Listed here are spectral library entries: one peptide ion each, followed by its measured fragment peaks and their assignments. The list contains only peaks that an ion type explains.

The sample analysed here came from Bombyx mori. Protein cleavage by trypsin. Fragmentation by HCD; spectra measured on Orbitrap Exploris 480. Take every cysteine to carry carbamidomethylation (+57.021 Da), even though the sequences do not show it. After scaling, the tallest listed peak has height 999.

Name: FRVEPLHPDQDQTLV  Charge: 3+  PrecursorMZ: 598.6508
341.148 94 int PDQ
350.151 94 int HPD
440.252 82 b7^2+
456.176 200 int PDQD
473.203 70 int QDQT
546.290 173 b9^2+
584.234 100 int PDQDQ
610.320 168 b10^2+
659.322 64 b11-NH3^2+
667.833 474 b11^2+
685.286 62 int PDQDQT
714.440 52 a6
731.863 414 b12^2+
742.431 239 b6
773.382 667 b13-H2O^2+
782.388 193 b13^2+
851.498 143 a7
879.490 999 b7
1091.576 67 b9
Confidence: high

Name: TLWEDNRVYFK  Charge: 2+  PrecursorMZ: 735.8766
159.093 984 imm. W
187.145 999 a2
215.140 189 b2
263.140 69 int VY
288.137 41 int WE-CO
294.183 137 y2
300.172 34 int LW
316.130 57 int WE
401.221 50 b3
413.735 36 y6^2+
431.159 38 int WED
457.249 49 y3
471.249 44 y7^2+
556.314 170 y4
620.299 75 y9-NH3^2+
628.811 146 y9^2+
685.357 34 y10^2+
809.440 46 y6-NH3
826.463 464 y6
923.486 40 y7-H2O
924.464 72 y7-NH3
941.491 368 y7
1052.527 64 y8-H2O
1053.514 59 y8-NH3
1070.535 339 y8
1177.574 67 b9
1256.615 355 y9
Confidence: high

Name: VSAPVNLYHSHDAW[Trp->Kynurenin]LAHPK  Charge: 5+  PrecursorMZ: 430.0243
159.114 194 a2
169.099 262 b2-H2O
187.109 94 b2
226.156 162 y2-H2O
240.136 112 b3-H2O
244.167 999 y2
311.174 197 int PVN
322.189 181 int LAH
327.205 79 a4
337.191 48 b4-H2O
355.204 57 b4
363.217 49 y3-H2O
381.229 138 y3
424.258 60 int PVNL
452.264 188 y4
528.264 46 int NLYH
565.351 355 y5
733.364 65 y12^2+
755.418 93 y6
826.467 84 y7
941.496 59 y8
1165.587 65 y10
Confidence: fairly high